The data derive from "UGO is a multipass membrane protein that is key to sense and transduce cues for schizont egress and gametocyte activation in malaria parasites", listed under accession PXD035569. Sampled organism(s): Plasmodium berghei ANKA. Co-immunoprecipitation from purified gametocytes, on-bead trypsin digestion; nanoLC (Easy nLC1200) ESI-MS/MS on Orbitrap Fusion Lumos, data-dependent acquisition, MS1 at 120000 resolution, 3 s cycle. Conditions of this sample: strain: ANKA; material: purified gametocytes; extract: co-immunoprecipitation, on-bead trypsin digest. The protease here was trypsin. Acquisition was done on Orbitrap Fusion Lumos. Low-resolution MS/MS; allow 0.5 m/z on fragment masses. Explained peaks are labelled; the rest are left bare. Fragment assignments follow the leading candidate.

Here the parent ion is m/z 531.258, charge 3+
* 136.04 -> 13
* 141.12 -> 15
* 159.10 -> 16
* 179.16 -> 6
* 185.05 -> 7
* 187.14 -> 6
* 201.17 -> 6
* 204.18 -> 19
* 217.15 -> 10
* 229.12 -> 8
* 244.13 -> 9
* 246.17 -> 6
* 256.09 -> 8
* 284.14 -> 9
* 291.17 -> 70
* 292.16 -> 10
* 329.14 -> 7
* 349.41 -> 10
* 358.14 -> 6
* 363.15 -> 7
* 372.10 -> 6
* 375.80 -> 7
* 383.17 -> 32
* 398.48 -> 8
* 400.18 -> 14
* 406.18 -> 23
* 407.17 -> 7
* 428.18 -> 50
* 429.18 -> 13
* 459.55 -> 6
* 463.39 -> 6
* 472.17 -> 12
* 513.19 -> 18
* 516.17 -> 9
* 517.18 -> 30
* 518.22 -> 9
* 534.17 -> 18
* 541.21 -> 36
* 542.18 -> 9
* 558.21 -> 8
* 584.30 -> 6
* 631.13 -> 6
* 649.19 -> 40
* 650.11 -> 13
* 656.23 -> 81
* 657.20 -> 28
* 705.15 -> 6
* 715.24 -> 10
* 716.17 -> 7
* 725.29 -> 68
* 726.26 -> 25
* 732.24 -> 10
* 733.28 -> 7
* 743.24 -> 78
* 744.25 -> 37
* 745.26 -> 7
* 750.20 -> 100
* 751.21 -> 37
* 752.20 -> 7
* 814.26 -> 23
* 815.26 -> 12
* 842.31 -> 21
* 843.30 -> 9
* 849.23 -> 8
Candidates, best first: none found
Measured neutral mass: 1590.752 Da